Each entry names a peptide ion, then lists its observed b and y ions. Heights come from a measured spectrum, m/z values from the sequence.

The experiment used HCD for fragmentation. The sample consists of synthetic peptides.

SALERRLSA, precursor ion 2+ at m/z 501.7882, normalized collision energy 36
159.076; 92 (b2) / 177.087; 39 (y2) / 272.160; 20 (b3)
279.156; 2 (b5²⁺) / 290.171; 3 (y3) / 301.690; 100 (y5²⁺)
357.206; 62 (b6²⁺) / 366.212; 12 (y6²⁺) / 401.203; 3 (b4)
413.748; 12 (b7²⁺) / 422.754; 61 (y7²⁺) / 446.272; 23 (y4)
457.264; 44 (b8²⁺) / 458.272; 14 (y8²⁺) / 557.304; 7 (b5)
602.373; 4 (y5) / 731.416; 4 (y6) / 844.500; 3 (y7)

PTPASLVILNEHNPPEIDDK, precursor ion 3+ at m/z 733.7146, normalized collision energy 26
147.113; 11 (y1) / 199.108; 69 (b2) / 262.140; 23 (y2)
367.198; 3 (b4) / 377.167; 6 (y3) / 490.251; 8 (y4)
532.754; 5 (y9²⁺) / 567.314; 3 (b6) / 654.297; 5 (y11²⁺)
666.382; 3 (b7) / 710.839; 14 (y12²⁺) / 716.346; 12 (y6)
767.381; 17 (y13²⁺) / 813.399; 56 (y7) / 816.915; 22 (y14²⁺)
855.446; 3 (b16²⁺) / 873.457; 11 (y15²⁺) / 916.973; 33 (y16²⁺)
927.442; 14 (y8) / 952.492; 12 (y17²⁺) / 969.502; 3 (b18²⁺)
1001.018; 100 (y18²⁺) / 1051.542; 8 (y19²⁺) / 1064.501; 6 (y9)
1193.543; 3 (y10) / 1307.586; 6 (y11) / 1420.670; 8 (y12)

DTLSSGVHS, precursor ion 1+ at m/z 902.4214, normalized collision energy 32
217.082; 5 (b2) / 243.109; 100 (y2) / 342.177; 11 (y3)
399.199; 21 (y4) / 417.198; 5 (b4) / 486.231; 18 (y5)
561.251; 15 (b6) / 573.263; 21 (y6) / 660.320; 9 (b7)
797.379; 24 (b8)

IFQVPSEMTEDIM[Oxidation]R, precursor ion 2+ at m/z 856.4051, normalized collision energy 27
261.160; 13 (b2) / 389.218; 65 (b3) / 435.238; 2 (y3)
488.287; 11 (b4) / 550.265; 2 (y4) / 612.765; 17 (y10²⁺)
662.300; 4 (y11²⁺) / 780.356; 4 (y6) / 911.396; 4 (y7)
1040.439; 2 (y8) / 1127.471; 4 (y9) / 1224.524; 100 (y10)
1323.592; 10 (y11) / 1451.651; 3 (y12)

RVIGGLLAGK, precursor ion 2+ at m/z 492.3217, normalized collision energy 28
147.113; 37 (y1) / 204.134; 100 (y2) / 242.156; 1 (b5²⁺)
256.177; 2 (b2) / 275.171; 67 (y3) / 298.698; 3 (b6²⁺)
355.240; 11 (b7²⁺) / 369.261; 4 (b3) / 388.255; 12 (y4)
390.758; 5 (b8²⁺) / 426.282; 1 (b4) / 596.388; 50 (b6)
615.382; 3 (y7) / 709.472; 54 (b7) / 728.466; 3 (y8)
780.509; 54 (b8) / 827.535; 3 (y9) / 837.531; 30 (b9)

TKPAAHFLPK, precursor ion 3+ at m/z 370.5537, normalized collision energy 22
147.113; 2 (y1) / 230.150; 9 (b2) / 244.166; 11 (y2)
303.672; 2 (b6²⁺) / 321.192; 1 (y5²⁺) / 356.711; 1 (y6²⁺)
357.250; 1 (y3) / 392.229; 2 (y7²⁺) / 433.748; 3 (b8²⁺)
440.756; 100 (y8²⁺) / 504.318; 3 (y4) / 504.803; 1 (y9²⁺)
641.377; 1 (y5) / 712.414; 4 (y6) / 783.451; 2 (y7)

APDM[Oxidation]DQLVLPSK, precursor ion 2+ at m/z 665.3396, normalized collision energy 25
147.113; 6 (y1) / 169.097; 6 (b2) / 234.145; 5 (y2)
284.124; 4 (b3) / 331.198; 100 (y3) / 431.159; 3 (b4)
444.282; 37 (y4) / 543.350; 6 (y5) / 546.186; 5 (b5)
581.295; 2 (y10²⁺) / 629.821; 55 (y11²⁺) / 656.434; 4 (y6)
674.245; 3 (b6) / 784.493; 4 (y7) / 787.329; 6 (b7)
886.398; 18 (b8) / 899.520; 5 (y8) / 999.482; 28 (b9)
1046.555; 3 (y9) / 1161.582; 8 (y10)

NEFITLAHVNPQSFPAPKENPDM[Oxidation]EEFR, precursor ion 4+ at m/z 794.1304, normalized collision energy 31
175.119; 8 (y1) / 226.119; 14 (y3²⁺) / 244.093; 100 (b2)
322.187; 24 (y2) / 391.161; 90 (b3) / 451.230; 5 (y3)
470.197; 6 (y7²⁺) / 504.245; 7 (b4) / 525.908; 7 (y13³⁺)
570.296; 1 (b10²⁺) / 580.273; 5 (y4) / 655.788; 2 (y10²⁺)
678.979; 7 (y17³⁺) / 704.314; 73 (y11²⁺) / 718.377; 3 (b6)
726.367; 2 (b13²⁺) / 727.308; 16 (y5) / 739.833; 8 (y12²⁺)
788.359; 68 (y13²⁺) / 795.702; 11 (y20³⁺) / 819.381; 7 (y21³⁺)
842.335; 2 (y6) / 857.076; 6 (y22³⁺) / 861.893; 16 (y14²⁺)
890.759; 23 (y23³⁺) / 905.409; 20 (y15²⁺) / 926.473; 2 (b8)
928.453; 23 (y24³⁺) / 939.388; 22 (y7) / 969.439; 2 (y16²⁺)
977.476; 21 (y25³⁺) / 1017.965; 25 (y17²⁺) / 1025.542; 7 (b9)
1053.431; 12 (y8) / 1074.986; 17 (y18²⁺) / 1124.521; 14 (y19²⁺)
1139.584; 15 (b10) / 1182.473; 13 (y9) / 1193.050; 9 (y20²⁺)
1228.569; 4 (y21²⁺) / 1407.621; 15 (y11) / 1478.658; 2 (y12)
1575.711; 6 (y13)

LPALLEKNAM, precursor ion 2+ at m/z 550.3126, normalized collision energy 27
150.058; 13 (y1) / 211.144; 15 (b2) / 221.095; 5 (y2)
282.181; 25 (b3) / 335.138; 2 (y3) / 395.265; 16 (b4)
440.269; 2 (b8²⁺) / 463.233; 7 (y4) / 475.787; 8 (b9²⁺)
493.771; 100 (y9²⁺) / 508.349; 6 (b5) / 592.276; 18 (y5)
637.392; 5 (b6) / 705.360; 31 (y6) / 765.487; 5 (b7)
818.444; 20 (y7) / 879.530; 3 (b8) / 889.481; 32 (y8)
950.567; 9 (b9) / 986.534; 14 (y9)